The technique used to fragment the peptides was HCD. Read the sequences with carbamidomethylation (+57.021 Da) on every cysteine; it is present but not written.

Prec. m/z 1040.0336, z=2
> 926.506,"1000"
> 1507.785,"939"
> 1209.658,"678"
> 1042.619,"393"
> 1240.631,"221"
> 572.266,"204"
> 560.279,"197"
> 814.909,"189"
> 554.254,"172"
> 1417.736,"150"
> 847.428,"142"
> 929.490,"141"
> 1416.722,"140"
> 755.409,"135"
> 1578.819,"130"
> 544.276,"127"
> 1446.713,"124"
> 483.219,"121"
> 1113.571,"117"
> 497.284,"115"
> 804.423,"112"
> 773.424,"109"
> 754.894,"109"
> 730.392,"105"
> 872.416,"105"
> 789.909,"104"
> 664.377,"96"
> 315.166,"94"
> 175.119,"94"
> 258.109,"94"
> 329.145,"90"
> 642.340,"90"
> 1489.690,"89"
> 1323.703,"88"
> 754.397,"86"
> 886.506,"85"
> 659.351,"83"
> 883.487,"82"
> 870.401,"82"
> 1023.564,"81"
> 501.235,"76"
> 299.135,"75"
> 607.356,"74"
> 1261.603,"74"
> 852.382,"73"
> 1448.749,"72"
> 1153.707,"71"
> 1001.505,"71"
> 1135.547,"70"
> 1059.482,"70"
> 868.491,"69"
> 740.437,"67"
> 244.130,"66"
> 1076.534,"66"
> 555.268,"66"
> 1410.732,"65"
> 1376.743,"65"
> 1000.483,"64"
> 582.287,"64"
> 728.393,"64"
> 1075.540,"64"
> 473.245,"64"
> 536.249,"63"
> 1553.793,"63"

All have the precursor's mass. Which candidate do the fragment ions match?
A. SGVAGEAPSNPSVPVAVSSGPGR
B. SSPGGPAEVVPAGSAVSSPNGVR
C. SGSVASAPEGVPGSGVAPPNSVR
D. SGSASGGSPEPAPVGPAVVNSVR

A, SGVAGEAPSNPSVPVAVSSGPGR. Matched b and y ions by option: 18 for A, 4 for B, 2 for C and 1 for D.

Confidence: fairly confident, 90%
Fragment matches: 175.119 is y1, 473.245 is y5, 560.279 is y6, 659.351 is y7, 730.392 is y8, 926.506 is y10, 1209.658 is y13, 1323.703 is y14, 1410.732 is y15, 1507.785 is y16, 754.397 is y16 2+, 1578.819 is y17, 789.909 is y17 2+, 244.130 is b3, 315.166 is b4, 501.235 is b6, 572.266 is b7, 870.401 is b10, 483.219 is b6-H2O, 554.254 is b7-H2O, 852.382 is b10-H2O, 1135.547 is b13-H2O, 544.276 is a7, 258.109 is int AGE, 299.135 is int PSN, 329.145 is int AGEA, 582.287 is int PSNPSV, 754.894 is y16 2+ isotope